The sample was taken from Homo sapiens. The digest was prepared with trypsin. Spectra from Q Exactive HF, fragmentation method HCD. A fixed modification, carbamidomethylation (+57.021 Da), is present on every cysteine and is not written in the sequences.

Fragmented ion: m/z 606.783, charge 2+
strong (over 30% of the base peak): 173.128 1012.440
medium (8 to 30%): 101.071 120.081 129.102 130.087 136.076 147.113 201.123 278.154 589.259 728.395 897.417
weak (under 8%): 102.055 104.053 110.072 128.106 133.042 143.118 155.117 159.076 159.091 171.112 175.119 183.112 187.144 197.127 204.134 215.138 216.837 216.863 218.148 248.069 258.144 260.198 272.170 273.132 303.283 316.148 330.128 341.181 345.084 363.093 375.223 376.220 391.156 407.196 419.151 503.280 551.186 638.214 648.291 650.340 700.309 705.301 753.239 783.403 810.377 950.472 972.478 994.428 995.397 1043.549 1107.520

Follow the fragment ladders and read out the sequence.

The precursor ion (m/z 606.783, charge 2+) has a neutral mass of 1211.551 Da.

Series: y; read from: C-terminus; start: water plus a proton (19.018):
y1 147.113: +128.095 = K
y2 260.198: +113.085 = L/I
y3 375.223: +115.025 = D
y4 503.280: +128.057 = Q
y5 650.340: +147.060 = F
y6 810.377: +160.037 = C(+57.02)
y7 897.417: +87.040 = S
y8 1012.440: +115.023 = D
Mass difference, last y ion to MH+: 200.12 = maybe L/I + S, or T + V; order not shown

b ions: N-terminus first, starting mass one proton (1.007):
b2 201.123: +200.116 = maybe L/I + S, or T + V; order not shown
b3 316.148: +115.025 = D

Sequence with mass gaps: [gap 200.116]DSCFQDLK. Read L as L or I.

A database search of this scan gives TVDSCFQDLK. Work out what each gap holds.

TV accounts for the 200.116 gap (calc. 200.116).
Its calculated mass is 1211.549 Da, and the precursor gives 1211.551.

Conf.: firm
Annotated peaks: [(101.071, "immonium Q"), (120.081, "immonium F"), (129.102, "y1-H2O"), (130.087, "y1-NH3"), (133.042, "immonium C(cam)"), (147.113, "y1"), (173.128, "a2"), (183.112, "b2-H2O"), (201.123, "b2"), (248.069, "int(SC)"), (260.198, "y2"), (316.148, "b3"), (375.223, "y3"), (503.280, "y4"), (650.340, "y5"), (810.377, "y6"), (897.417, "y7"), (994.428, "y8-H2O"), (995.397, "y8-NH3"), (1012.440, "y8")]